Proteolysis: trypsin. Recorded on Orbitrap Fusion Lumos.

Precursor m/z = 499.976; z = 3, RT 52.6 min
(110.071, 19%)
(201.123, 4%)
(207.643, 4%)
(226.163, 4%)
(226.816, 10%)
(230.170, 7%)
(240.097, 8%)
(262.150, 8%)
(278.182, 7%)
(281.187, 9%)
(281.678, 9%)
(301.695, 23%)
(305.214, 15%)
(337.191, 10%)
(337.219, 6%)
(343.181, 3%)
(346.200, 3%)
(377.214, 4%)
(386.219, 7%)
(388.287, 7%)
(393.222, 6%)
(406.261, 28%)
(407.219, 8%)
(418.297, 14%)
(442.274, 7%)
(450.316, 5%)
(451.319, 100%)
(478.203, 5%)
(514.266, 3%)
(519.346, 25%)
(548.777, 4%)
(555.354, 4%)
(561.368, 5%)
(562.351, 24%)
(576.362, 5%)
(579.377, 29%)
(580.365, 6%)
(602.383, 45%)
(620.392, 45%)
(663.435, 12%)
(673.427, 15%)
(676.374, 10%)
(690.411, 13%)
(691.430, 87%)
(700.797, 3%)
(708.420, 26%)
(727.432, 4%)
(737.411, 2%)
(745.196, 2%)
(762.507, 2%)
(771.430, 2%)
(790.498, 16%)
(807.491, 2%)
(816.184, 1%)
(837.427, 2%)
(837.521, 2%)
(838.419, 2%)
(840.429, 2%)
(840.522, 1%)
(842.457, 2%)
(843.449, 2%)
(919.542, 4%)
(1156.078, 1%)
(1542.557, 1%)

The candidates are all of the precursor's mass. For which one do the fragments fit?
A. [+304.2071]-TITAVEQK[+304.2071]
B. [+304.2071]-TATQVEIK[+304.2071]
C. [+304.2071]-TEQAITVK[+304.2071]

A, which is [+304.2071]-TITAVEQK[+304.2071].

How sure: 0.99
Assigned peaks:
m/z 226.163: y1^2
m/z 281.678: y2-NH3^2
m/z 305.214: intact tag
m/z 346.200: y3-NH3^2
m/z 406.261: b1
m/z 451.319: y1
m/z 519.346: b2
m/z 561.368: y2-H2O
m/z 562.351: y2-NH3
m/z 579.377: y2
m/z 602.383: b3-H2O
m/z 620.392: b3
m/z 663.435: a4
m/z 690.411: y3-H2O
m/z 691.430: b4
m/z 708.420: y3
m/z 762.507: a5
m/z 790.498: b5
m/z 807.491: y4
m/z 919.542: b6